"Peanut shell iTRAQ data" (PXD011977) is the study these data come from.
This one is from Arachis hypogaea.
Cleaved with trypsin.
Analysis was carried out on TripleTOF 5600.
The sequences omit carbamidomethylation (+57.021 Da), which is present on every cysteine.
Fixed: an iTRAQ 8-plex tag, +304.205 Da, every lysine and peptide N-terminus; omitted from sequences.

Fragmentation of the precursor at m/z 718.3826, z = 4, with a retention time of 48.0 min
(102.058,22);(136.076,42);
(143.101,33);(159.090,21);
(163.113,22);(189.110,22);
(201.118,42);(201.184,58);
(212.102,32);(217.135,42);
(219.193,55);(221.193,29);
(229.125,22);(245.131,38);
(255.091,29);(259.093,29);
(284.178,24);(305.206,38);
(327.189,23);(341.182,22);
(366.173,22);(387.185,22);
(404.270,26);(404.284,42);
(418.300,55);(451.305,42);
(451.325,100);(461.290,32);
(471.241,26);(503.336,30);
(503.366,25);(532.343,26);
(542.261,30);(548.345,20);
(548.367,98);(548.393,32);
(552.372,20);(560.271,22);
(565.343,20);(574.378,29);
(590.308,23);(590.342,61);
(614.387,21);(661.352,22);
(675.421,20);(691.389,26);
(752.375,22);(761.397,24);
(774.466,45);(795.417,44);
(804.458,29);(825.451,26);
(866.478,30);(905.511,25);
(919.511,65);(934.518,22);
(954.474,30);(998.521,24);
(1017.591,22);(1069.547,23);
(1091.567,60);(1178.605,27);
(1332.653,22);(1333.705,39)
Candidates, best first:
* VGEVDETGLQPFVESLASCPK	0.90
Mods: only the fixed ones; Formula: C112[13C]14H204N30[15N]2O41S; Intensity explained: 25%; Cleavages seen: 7 of 20; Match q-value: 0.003; Neutral mass: 2869.501 Da; Residues the ladder does not order: G2-E3, V4-D5, E6-G8, L9-L16, A17-C19
Labelled peaks:
mz,ion
451.33,y1
548.37,y2
866.48,y5
404.28,b1
590.34,b3
804.46,b5
1091.57,b8
691.39,y3-NH3
1178.61,y8-NH3
761.40,y11-NH3 2+
825.45,y12-NH3 2+